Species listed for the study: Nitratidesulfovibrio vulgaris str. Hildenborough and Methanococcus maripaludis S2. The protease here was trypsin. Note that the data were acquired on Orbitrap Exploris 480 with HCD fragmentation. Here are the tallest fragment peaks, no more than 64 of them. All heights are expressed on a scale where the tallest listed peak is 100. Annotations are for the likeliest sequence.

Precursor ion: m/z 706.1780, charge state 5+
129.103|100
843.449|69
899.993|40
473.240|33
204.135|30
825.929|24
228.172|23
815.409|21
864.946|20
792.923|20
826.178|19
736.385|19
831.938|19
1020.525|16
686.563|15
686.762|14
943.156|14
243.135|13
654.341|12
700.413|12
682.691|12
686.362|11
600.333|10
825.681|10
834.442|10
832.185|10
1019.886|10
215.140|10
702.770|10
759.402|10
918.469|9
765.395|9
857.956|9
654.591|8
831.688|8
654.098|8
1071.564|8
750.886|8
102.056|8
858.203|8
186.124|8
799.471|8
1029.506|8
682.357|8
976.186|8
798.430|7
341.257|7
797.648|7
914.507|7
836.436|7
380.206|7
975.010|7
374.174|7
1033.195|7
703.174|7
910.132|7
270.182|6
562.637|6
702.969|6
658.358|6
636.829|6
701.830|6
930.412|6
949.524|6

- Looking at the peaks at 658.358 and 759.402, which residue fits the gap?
  The spacing of 101.044 matches threonine (T), whose residue mass is 101.048.

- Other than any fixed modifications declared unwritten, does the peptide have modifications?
  None.

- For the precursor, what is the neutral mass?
  Neutral mass = 5 × (m/z − 1.00728) = 3525.854 Da.

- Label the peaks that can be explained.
  y2 +GK: 204.135
y5 +PGD: 473.240
y7 +GK: 658.358
y8 +T: 759.402
y8++: 380.206
y14++: 736.385
y15++ +I: 792.923
y16++ +T: 843.449
y16+++: 562.637
y17++ +I: 899.993
y17+++: 600.333
y18++ +V: 949.524
y20++ +DE: 1071.564
y25+++: 910.132
y26+++ +V: 943.156
y31^5: 686.362
b2 +VK: 228.172
b3 +L: 341.257
b6 +EMV: 700.413
b7 +V: 799.471
b8 +D: 914.507
b11++ +DKD: 636.829
b13++ +ID: 750.886
b14++ +E: 815.409
b15++ +V: 864.946
b26+++: 976.186
y1-H2O: 129.103
y2-H2O: 186.124
y16-H2O++: 834.442
precursor-NH3^5: 702.770
internal-IT: 215.140
internal-LE: 243.135
internal-LEM: 374.174
imm E: 102.056
y31^5 isotope: 686.563
y31^5 2nd isotope: 686.762
precursor-NH3^5 isotope: 702.969
precursor-NH3^5 2nd isotope: 703.174

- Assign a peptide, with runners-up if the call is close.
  {"VKLEMVVDDKDIDEVITIIRENAETGKPGDGK": "near certain, 99%"}